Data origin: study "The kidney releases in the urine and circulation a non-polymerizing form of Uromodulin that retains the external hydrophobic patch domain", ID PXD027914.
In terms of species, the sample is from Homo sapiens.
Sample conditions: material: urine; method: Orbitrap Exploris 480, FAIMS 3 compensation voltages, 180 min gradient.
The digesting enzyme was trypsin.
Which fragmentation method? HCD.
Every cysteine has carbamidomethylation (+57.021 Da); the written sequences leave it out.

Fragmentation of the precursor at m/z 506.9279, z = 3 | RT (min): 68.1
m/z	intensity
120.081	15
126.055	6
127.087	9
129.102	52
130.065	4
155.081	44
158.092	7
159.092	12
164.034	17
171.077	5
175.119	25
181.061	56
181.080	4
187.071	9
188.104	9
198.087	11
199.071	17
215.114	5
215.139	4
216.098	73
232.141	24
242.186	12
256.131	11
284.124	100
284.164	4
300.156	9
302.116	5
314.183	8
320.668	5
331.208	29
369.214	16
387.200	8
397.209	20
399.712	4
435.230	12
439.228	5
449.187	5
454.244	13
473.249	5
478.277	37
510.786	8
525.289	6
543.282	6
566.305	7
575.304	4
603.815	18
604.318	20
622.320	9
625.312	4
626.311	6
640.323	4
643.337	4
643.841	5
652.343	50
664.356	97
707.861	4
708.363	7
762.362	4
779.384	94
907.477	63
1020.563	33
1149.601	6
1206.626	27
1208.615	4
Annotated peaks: y1 +R (175.119) | y2 +G (232.141) | y3 +V (331.208) | y4 +F (478.277) | y5 +W (664.356) | y6 +D (779.384) | y7 +K (907.477) | y7^2+ (454.244) | y8 +L (1020.563) | y8^2+ (510.786) | y9 +E (1149.601) | y9^2+ (575.304) | y10 +G (1206.626) | y10^2+ (603.815) | y11^2+ +P (652.343) | y11^3+ (435.230) | b2 +SQ (216.098) | y1-17 (158.092) | y2-17 (215.114) | y3-17 (314.183) | y6-17 (762.362) | y9-18^2+ (566.305) | y11-18^2+ (643.337) | y12-17^2+ (707.861) | b2-18 (198.087) | b2-17 (199.071) | a2 (188.104) | internal PG-28 (127.087) | internal PG (155.081) | internal GE (187.071) | internal LK (242.186) | internal PGE (284.124) | internal GEL (300.156) | internal DW (302.116) | internal PGEL (397.209) | imm. F (120.081) | imm. W (159.092) | y10^2+ M+1 (604.318) | y11-18^2+ M+1 (643.841) | y12-17^2+ M+1 (708.363)
Sequence: SQPGELKDWFVGR, 99%
Mods: none | Monoisotopic mass: 1517.7627 Da | Error: -0.5 ppm | Bond coverage: 11 of 12 | Protein: Carboxypeptidase E (CPE, P16870) | Position in protein: 167-179 | Protein's organism: Homo sapiens | Specificity: one end was not made by the enzyme | Order not fixed by the main ion series: S1-Q2